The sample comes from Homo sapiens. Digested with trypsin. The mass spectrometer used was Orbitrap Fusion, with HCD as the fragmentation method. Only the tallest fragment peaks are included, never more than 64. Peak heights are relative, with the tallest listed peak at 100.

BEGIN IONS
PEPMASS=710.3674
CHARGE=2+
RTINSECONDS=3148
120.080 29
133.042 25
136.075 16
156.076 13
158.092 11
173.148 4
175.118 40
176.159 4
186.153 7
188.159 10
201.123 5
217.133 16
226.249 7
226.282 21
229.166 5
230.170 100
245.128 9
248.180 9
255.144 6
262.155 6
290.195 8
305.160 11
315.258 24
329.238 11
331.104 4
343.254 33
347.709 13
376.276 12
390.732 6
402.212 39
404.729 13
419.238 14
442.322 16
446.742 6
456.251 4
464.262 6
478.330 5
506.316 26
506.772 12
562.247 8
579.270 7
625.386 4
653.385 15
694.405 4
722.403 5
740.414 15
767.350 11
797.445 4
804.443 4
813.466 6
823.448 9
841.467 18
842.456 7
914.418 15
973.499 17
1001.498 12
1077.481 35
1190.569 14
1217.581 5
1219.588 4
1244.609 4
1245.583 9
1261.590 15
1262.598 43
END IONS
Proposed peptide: [TMT6plex]-LYFSTC[Carbamidomethyl]PFR (99%)
Chemical formula: C64[13C]4H99N14[15N]O16S; Error: -1.2 ppm; Backbone bonds with an ion: 7 of 8; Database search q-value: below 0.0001; Protein: Nuclear pore complex protein Nup155 (NUP155, O75694); Location: 368-376; Precursor neutral mass: 1418.720 Da; Stretches of unproven order: P7-F8
Labelled peaks: y1 = 175.118, y3 = 419.238, y4 = 579.270, y6 = 767.350, y7 = 914.418, y8 = 1077.481, b1 = 343.254, b2 = 506.316, b3 = 653.385, b4 = 740.414, b5 = 841.467, b6 = 1001.498, y1-NH3 = 158.092, y2-NH3 = 305.160, y3-NH3 = 402.212, y4-NH3 = 562.247, b4-H2O = 722.403, b5-H2O = 823.448, a1 = 315.258, a3 = 625.386, a5 = 813.466, a6 = 973.499, internal-PF-CO = 217.133, internal-PF = 245.128, immonium F = 120.080, immonium C(cam) = 133.042, immonium Y = 136.075, tag ion = 230.170